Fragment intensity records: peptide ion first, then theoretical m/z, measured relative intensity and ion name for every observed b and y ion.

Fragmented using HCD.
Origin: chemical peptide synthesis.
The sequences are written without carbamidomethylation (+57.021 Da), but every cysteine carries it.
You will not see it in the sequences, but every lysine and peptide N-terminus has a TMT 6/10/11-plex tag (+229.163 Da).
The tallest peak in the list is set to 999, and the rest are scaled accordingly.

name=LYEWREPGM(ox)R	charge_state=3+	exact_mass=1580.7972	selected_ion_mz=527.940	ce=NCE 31
175.119 : 166 (y_1)
343.254 : 55 (b_1)
474.229 : 943 (y_7 2+)
476.229 : 166 (y_4)
489.274 : 166 (b_5 2+)
553.795 : 278 (b_6 2+)
630.832 : 111 (b_8 2+)
635.360 : 999 (b_3)
704.350 : 111 (b_9 2+)

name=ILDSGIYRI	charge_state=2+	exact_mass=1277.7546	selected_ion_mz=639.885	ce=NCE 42
132.102 : 30 (y_1)
288.203 : 70 (y_2)
343.254 : 539 (b_1)
451.266 : 60 (y_3)
456.338 : 220 (b_2)
564.350 : 10 (y_4)
571.365 : 779 (b_3)
574.337 : 90 (b_8 2+)
621.372 : 50 (y_5)
658.397 : 160 (b_4)
708.404 : 819 (y_6)
715.419 : 999 (b_5)
823.431 : 300 (y_7)
828.503 : 390 (b_6)
936.515 : 250 (y_8)
991.566 : 110 (b_7)

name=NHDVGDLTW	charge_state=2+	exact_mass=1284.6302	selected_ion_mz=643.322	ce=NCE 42
205.097 : 263 (y_1)
306.145 : 145 (y_2)
344.213 : 329 (b_1)
348.187 : 145 (b_4 2+)
376.698 : 171 (b_5 2+)
434.212 : 605 (b_6 2+)
481.272 : 289 (b_2)
596.299 : 999 (b_3)
695.367 : 118 (b_4)
752.389 : 131 (b_5)
867.416 : 697 (b_6)
980.500 : 26 (b_7)

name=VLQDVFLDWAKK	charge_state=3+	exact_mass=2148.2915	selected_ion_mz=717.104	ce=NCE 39
329.239 : 380 (b_1)
367.270 : 60 (y_2 2+)
376.276 : 190 (y_1)
402.789 : 80 (y_3 2+)
442.323 : 150 (b_2)
495.829 : 999 (y_4 2+)
553.342 : 60 (y_5 2+)
570.381 : 60 (b_3)
609.884 : 50 (y_6 2+)
683.418 : 60 (y_7 2+)
685.408 : 230 (b_4)
732.953 : 110 (y_8 2+)
784.477 : 90 (b_5)
790.466 : 40 (y_9 2+)
804.571 : 50 (y_3)
854.495 : 40 (y_10 2+)
887.519 : 30 (b_11 2+)
911.037 : 90 (y_11 2+)
931.545 : 50 (b_6)
990.650 : 40 (y_4)
1044.629 : 20 (b_7)
1105.677 : 30 (y_5)
1159.656 : 70 (b_8)

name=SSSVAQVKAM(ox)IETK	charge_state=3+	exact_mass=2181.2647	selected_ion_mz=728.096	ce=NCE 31
317.202 : 214 (b_1)
376.276 : 428 (y_1)
404.234 : 143 (b_2)
477.323 : 428 (y_2)
491.266 : 143 (b_3)
590.335 : 214 (b_4)
606.366 : 357 (y_3)
623.382 : 999 (b_8 2+)
647.894 : 357 (y_7 2+)
658.901 : 785 (b_9 2+)
661.372 : 214 (b_5)
697.428 : 285 (y_8 2+)
719.450 : 214 (y_4)
732.418 : 428 (b_10 2+)
761.457 : 214 (y_9 2+)
788.960 : 214 (b_11 2+)
796.976 : 214 (y_10 2+)
846.510 : 143 (y_11 2+)
853.482 : 500 (b_12 2+)
866.485 : 214 (y_5)
888.499 : 214 (b_7)
890.026 : 143 (y_12 2+)
904.005 : 143 (b_13 2+)
933.542 : 214 (y_13 2+)
937.523 : 214 (y_6)